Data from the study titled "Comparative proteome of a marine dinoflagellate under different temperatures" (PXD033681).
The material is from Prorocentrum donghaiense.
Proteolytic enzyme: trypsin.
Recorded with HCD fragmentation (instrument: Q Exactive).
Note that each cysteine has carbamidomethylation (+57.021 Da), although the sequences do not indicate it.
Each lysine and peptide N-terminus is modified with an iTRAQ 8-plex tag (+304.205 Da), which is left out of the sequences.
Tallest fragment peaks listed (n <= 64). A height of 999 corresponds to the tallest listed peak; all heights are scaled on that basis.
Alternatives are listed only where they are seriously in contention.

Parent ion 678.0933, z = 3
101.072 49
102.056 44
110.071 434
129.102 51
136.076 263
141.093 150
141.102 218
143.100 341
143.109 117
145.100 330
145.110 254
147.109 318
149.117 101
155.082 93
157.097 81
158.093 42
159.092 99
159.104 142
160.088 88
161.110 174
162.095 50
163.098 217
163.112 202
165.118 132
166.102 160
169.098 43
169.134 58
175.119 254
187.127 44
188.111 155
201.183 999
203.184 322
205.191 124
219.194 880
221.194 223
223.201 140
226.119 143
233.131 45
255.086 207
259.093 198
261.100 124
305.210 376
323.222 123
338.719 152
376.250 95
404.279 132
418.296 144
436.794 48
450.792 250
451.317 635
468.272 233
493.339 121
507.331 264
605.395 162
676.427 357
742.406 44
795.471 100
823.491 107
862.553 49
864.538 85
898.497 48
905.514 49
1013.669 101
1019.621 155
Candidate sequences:
1. YKLPVFPQK (confidence 99%)
Modifications: only the fixed ones
Chemical formula: C77[13C]21H158N21[15N]3O21
Monoisotopic mass: 2031.2649 Da
Bonds covered: 6 of 8
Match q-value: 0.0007
Matched peaks: 451.317 -> y1 +K | 676.427 -> y3 +PQ | 338.719 -> y3++ | 823.491 -> y4 +F | 1019.621 -> y6 +PV | 468.272 -> b1 +Y | 450.792 -> b2++ +K | 1013.669 -> b3 +L | 507.331 -> b3++ | 605.395 -> b5++ +PV | 101.072 -> imm Q | 136.076 -> imm Y | 305.210 -> cleaved tag